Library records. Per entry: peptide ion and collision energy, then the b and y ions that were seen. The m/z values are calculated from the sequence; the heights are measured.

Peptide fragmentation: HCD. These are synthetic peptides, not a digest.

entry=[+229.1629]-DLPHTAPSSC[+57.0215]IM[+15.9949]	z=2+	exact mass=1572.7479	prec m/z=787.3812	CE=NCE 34
mz | INTENSITY | Annotation
---: | ---: | ---:
166.053 | 45 | y1
279.137 | 37 | y2
345.197 | 81 | b1
432.742 | 40 | b6++
439.168 | 5 | y3
458.281 | 100 | b2
481.269 | 16 | b7++
524.785 | 13 | b8++
526.200 | 6 | y4
555.334 | 28 | b3
568.301 | 8 | b9++
648.316 | 8 | b10++
692.393 | 59 | b4
710.285 | 18 | y6
793.441 | 48 | b5
864.478 | 58 | b6
END

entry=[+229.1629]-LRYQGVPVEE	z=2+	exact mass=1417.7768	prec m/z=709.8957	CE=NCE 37
mz | INTENSITY | Annotation
---: | ---: | ---:
148.060 | 20 | y1
277.103 | 17 | y2
343.254 | 7 | b1
376.171 | 4 | y3
424.253 | 38 | b5++
473.224 | 42 | y4
473.787 | 69 | b6++
499.355 | 8 | b2
522.314 | 90 | b7++
571.848 | 43 | b8++
636.369 | 38 | b9++
662.419 | 9 | b3
790.477 | 8 | b4
847.499 | 60 | b5
946.567 | 100 | b6
1043.620 | 5 | b7
1142.688 | 17 | b8
1271.731 | 5 | b9
END

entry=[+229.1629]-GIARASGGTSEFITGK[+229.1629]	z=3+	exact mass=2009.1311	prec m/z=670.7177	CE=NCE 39
mz | INTENSITY | Annotation
---: | ---: | ---:
287.192 | 14 | b1
314.211 | 10 | b4++
349.729 | 1 | b5++
376.276 | 36 | y1
400.276 | 23 | b2
433.297 | 64 | y2
450.267 | 2 | b8++
471.313 | 17 | b3
500.790 | 4 | b9++
534.345 | 100 | y3
544.307 | 15 | b10++
608.828 | 68 | b11++
627.414 | 4 | b4
647.429 | 30 | y4
682.362 | 23 | b12++
738.904 | 5 | b13++
789.428 | 2 | b14++
794.497 | 16 | y5
842.505 | 1 | b7
899.526 | 2 | b8
923.540 | 4 | y6
1000.574 | 3 | b9
1010.572 | 4 | y7
1087.606 | 6 | b10
1216.648 | 29 | b11
1363.717 | 7 | b12
1383.732 | 2 | y12
1634.870 | 1 | b15
END

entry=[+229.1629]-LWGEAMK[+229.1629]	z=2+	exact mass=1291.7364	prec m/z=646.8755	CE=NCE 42
mz | INTENSITY | Annotation
---: | ---: | ---:
343.254 | 100 | b1
376.276 | 63 | y1
507.316 | 31 | y2
529.334 | 25 | b2
578.353 | 40 | y3
586.355 | 15 | b3
707.396 | 11 | y4
715.398 | 42 | b4
764.417 | 45 | y5
786.435 | 24 | b5
917.475 | 8 | b6
950.497 | 39 | y6
END